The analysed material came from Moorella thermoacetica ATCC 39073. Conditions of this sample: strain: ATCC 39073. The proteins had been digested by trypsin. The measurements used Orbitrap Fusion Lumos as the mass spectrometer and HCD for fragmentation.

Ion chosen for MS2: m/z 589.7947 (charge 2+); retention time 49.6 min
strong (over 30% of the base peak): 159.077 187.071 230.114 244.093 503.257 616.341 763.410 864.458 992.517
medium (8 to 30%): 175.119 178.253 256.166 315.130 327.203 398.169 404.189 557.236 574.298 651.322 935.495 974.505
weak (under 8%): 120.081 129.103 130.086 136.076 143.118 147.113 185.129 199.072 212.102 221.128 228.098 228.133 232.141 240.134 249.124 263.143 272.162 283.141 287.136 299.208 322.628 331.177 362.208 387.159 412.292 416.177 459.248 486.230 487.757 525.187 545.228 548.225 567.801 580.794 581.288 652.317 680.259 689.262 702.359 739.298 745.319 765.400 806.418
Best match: DAGATFIVNDR (0.99)
Calculated mass: 1177.5728 Da; Mass error: +1.8 ppm; Bond coverage: 8 of 10; Measured neutral mass: 1177.575 Da
Peaks accounted for:
864.458 → y7
763.410 → y6
616.341 → y5
244.093 → b3
503.257 → y4
159.077 → a2
230.114 → internal-GAT
992.517 → y9
187.071 → b2
175.119 → y1
327.203 → internal-IVN
404.189 → y3
315.130 → b4
935.495 → y8
974.505 → y9-H2O
398.169 → b5-H2O
212.102 → internal-GAT-H2O
120.081 → F immonium
249.124 → internal-TF
221.128 → internal-TF-CO
487.757 → y9-H2O(2+)
387.159 → y3-NH3
416.177 → b5
459.248 → y8-H2O(2+)
580.794 → precursor-H2O(2+)
287.136 → a4
486.230 → y4-NH3
362.208 → internal-TFI